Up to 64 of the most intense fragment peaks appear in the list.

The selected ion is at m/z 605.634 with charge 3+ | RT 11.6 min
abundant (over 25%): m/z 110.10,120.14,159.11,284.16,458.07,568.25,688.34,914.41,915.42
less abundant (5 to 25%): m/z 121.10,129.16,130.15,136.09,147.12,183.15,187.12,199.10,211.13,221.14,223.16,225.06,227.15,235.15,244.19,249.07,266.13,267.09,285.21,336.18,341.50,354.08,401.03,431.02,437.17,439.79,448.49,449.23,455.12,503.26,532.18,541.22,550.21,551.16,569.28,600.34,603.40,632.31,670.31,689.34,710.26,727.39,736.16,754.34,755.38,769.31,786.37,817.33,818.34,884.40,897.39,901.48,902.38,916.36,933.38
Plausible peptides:
- EHSTLWFPEGFSLHK - 99%
Theoretical neutral mass: 1813.8788 Da
Marked peaks:
imm. H	110.10
imm. F	120.14
y1-H2O	129.16
y1	147.12
imm. W	159.11
y3++	199.10
b2-H2O	249.07
y2-H2O	266.13
y2	284.16
b3-H2O	336.18
b3	354.08
b4-H2O	437.17
b4	455.12
y8++	458.07
b5-H2O	550.21
b5-H2O iso1	551.16
b5	568.25
y6-H2O	670.31
y6	688.34
b12++	710.26
b6	754.34
y7	817.33
y8-NH3	897.39
b7	901.48
y8	914.41

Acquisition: Spectral libraries for DIA and PRM assays of viral proteins were also generated. Protease used: trypsin. MS/MS acquired on Orbitrap Fusion Lumos. Fragment m/z values are accurate only to about 0.5.